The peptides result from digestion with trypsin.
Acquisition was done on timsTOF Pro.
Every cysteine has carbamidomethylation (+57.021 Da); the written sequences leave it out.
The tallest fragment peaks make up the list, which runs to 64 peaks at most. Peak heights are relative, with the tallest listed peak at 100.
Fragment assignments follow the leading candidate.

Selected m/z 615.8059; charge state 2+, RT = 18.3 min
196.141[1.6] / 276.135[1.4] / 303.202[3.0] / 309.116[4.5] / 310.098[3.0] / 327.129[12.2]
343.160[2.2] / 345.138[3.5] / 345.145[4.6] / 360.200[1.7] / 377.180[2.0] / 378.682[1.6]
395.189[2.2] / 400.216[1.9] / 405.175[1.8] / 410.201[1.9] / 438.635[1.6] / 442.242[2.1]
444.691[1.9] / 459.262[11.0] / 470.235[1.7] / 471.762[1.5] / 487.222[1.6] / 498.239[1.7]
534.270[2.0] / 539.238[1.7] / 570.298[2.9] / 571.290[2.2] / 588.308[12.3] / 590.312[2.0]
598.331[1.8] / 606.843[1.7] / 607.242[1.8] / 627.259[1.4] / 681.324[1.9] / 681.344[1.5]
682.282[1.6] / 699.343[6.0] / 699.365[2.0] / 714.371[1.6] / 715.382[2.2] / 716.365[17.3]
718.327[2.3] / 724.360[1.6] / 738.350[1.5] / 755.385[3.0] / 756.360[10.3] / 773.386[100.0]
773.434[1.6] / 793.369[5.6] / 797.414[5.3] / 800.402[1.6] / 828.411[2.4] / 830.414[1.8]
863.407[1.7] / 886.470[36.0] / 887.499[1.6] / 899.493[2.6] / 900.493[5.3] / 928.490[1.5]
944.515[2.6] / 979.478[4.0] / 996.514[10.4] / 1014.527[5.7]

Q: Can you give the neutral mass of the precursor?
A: 1229.597 Da [(m/z − 1.00728) × 2].

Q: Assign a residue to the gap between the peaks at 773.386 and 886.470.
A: Taking the difference yields 113.084, in agreement with leucine or isoleucine (L/I), residue mass 113.084.

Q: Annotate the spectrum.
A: {"360.200": "y(3)", "459.262": "y(4)", "588.308": "y(5)", "716.365": "y(6)", "773.386": "y(7)", "886.470": "y(8)", "1014.527": "y(9)", "345.138": "b(3)", "442.242": "y(4)-NH3", "570.298": "y(5)-H2O", "699.343": "y(6)-NH3", "756.360": "y(7)-NH3", "378.682": "y(7)-NH3(2+)", "996.514": "y(9)-H2O", "327.129": "b(3)-H2O", "343.160": "internal-EVN"}

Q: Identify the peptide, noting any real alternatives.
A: ESQLGQEVNAR (confidence 0.99)

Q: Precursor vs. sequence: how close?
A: The deviation from the calculated m/z of 615.8073 is -2.3 ppm.

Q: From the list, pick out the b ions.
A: b3.